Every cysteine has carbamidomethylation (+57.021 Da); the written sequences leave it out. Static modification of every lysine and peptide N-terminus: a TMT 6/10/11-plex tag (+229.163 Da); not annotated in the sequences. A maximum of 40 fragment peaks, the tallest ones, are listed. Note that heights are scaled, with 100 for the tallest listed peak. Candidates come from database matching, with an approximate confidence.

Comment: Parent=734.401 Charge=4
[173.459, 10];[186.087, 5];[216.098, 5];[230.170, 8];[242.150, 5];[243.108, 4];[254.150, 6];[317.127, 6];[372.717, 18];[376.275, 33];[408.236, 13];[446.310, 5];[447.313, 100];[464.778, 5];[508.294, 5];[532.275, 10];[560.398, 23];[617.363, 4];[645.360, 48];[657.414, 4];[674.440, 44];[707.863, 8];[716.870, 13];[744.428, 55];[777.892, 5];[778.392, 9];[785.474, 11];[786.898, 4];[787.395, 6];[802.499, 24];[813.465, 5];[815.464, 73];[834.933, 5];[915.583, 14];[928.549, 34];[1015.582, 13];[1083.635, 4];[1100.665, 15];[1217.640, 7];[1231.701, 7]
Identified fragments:
| m/z | ion |
|---|---|
| 447.313 | y2 |
| 815.464 | b6 |
| 744.428 | b5 |
| 645.360 | b4 |
| 674.440 | y4 |
| 928.549 | b7 |
| 376.275 | y1 |
| 802.499 | y5 |
| 560.398 | y3 |
| 1100.665 | y8 |
| 915.583 | y6 |
| 1015.582 | b8 |
| 785.474 | y5-NH3 |
| 532.275 | b3 |
| 230.170 | cleaved tag |
| 1217.640 | b10 |
| 1231.701 | y9 |
| 317.127 | internal MGQ |
| 242.150 | internal QL |
| 186.087 | internal GQ |
| 216.098 | internal NT |
| 617.363 | a4 |
| 1083.635 | y8-NH3 |
| 243.108 | internal QN |
| 657.414 | y4-NH3 |
Assignment: NMGLVALSSDNTASLMGQLQNIAK (prob. 0.99)
PTMs: only the fixed ones | Theoretical neutral mass: 2933.5720 Da | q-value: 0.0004 | From protein: T-complex protein 11 homolog (TCP11, Q8WWU5) | Location: 394-417 | Observed mass: 2933.575 Da | Residues whose order the peaks leave open: N1-G3, S9-D10, N11-L15, G17-Q18

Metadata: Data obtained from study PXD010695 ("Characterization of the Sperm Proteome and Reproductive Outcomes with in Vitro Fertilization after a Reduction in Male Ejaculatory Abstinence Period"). The sample comes from Homo sapiens. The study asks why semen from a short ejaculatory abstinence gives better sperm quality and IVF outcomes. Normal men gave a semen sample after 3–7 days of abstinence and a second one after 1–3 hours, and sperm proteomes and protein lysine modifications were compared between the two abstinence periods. Recorded for this sample: material: sperm from semen; clinical group: normal. Digestion of the proteins employed trypsin. These are HCD spectra acquired on Orbitrap Fusion.